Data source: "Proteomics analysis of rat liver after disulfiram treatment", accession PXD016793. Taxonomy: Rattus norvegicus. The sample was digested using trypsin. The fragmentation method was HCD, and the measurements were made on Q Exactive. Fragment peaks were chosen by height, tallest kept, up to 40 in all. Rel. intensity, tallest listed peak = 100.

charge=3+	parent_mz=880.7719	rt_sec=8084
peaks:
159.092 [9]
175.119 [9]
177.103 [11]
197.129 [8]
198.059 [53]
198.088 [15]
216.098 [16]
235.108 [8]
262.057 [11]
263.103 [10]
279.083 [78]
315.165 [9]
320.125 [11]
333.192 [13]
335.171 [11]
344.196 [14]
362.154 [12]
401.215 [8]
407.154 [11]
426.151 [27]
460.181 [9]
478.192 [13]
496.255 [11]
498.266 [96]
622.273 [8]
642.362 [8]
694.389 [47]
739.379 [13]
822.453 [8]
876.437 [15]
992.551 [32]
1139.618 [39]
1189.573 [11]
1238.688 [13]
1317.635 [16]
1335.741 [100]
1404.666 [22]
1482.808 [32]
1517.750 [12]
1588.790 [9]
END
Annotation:
- 159.092: imm. W
- 198.088: b3-H2O
- 216.098: b3
- 315.165: int. SQV
- 320.125: int. GFD
- 333.192: y2
- 407.154: int. SGFD
- 460.181: b5-H2O
- 478.192: b5
- 496.255: y3
- 739.379: y6
- 876.437: y7
- 1189.573: y10
- 1317.635: y12
- 1404.666: y13
- 1517.750: y14
- 1588.790: y15
Match: ASGFDFSQVLALSGAGQQHGSVYWK (prob. 90%)
Explained intensity: 25% | Cleavages seen: 11 of 24 | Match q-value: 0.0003 | Protein match: Xylulose kinase (Xylb, Q3MIF4) | Observed mass: 2639.294 Da
Looks chimeric with: M(+15.99)MFPVFLGQPVPPER/2 at m/z 880.95, with y1 175.119, b2 279.083, y3 401.215, b3 426.151, y4 498.266, b5 622.273, y6 694.389, y9 992.551, y10 1139.618, y11 1238.688, y12 1335.741, y13 1482.808